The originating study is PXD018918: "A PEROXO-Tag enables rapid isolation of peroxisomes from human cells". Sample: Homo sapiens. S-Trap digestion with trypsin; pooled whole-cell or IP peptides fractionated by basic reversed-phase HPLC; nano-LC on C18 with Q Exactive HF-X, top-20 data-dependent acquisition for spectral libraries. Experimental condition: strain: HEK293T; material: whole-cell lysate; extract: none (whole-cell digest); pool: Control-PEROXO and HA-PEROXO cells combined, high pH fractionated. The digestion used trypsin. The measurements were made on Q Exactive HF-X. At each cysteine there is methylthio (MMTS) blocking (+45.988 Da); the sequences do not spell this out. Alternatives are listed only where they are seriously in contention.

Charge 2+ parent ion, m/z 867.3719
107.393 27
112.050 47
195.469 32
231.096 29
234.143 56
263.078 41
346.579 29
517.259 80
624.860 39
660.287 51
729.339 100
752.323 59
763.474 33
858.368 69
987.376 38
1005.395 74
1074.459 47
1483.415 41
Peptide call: TETQAEDTEPDPGESK
Probability: 90%
Chemical formula: C69H108N18O34
Calculated mass: 1732.7275 Da
Error: +1.0 ppm
Share of listed intensity explained: 60%
Bonds covered: 5 of 15
Source protein: CREB-binding protein (CREBBP, Q92793)
Location: 999-1014
Protein's organism: Homo sapiens
Order not fixed by the main ion series: T1-E2, T3-E6, D7-E9, P10-D11, P12-E14, S15-K16
Interpreted peaks:
m/z 234.143: y2 +SK
m/z 517.259: y5 +PGE
m/z 729.339: y7 +PD
m/z 1074.459: y10 +DTE
m/z 752.323: y14^2
m/z 231.096: b2 +TE
m/z 660.287: b6
m/z 1005.395: b9 +DTE
m/z 987.376: b9-18